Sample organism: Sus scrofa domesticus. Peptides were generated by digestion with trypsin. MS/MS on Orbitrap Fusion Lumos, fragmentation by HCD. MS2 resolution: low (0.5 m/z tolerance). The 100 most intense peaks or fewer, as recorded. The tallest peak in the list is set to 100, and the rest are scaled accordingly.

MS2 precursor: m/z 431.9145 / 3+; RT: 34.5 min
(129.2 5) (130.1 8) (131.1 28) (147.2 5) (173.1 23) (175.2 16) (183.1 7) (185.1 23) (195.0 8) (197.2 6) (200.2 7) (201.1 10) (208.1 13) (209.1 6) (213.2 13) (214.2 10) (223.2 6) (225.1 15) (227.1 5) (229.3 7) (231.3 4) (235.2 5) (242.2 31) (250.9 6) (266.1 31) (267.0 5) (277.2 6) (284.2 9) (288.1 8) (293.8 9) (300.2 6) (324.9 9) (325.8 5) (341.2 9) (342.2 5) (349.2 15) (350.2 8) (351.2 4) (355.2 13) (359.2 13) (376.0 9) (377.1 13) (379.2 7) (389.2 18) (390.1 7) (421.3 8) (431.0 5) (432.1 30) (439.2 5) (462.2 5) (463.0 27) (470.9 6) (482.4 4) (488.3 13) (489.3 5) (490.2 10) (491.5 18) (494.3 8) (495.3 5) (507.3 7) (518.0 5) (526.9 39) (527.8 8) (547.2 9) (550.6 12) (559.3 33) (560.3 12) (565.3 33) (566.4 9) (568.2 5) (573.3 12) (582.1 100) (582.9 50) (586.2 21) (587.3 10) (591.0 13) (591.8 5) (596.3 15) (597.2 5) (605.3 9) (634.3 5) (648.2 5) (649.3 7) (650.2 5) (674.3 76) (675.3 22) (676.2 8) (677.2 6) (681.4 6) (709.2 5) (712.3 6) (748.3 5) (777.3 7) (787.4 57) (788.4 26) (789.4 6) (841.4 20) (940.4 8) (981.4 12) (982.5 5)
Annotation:
  175.2 y1 +R
  288.1 y2 +L
  389.2 y3 +T
  488.3 y4 +V
  559.3 y5 +A
  674.3 y6 +D
  787.4 y7 +I
  463.0 y8++ +H
  981.4 y9 +G
  491.5 y9++
  526.9 y10++ +A
  591.0 y11++ +Q
  242.2 b2 +IQ
  507.3 b5 +AGH
  225.1 b2-NH3
  490.2 b5-NH3
  359.2 b7-H2O++
  675.3 y6 isotope
  982.5 y9 isotope
Hits: {"IQAGHIDAVTLR": "99%"}
PTMs: none
Chemical formula: C56H96N18O17
Explained intensity: 32%
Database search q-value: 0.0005
Measured neutral mass: 1292.722 Da
Stretches of unproven order: none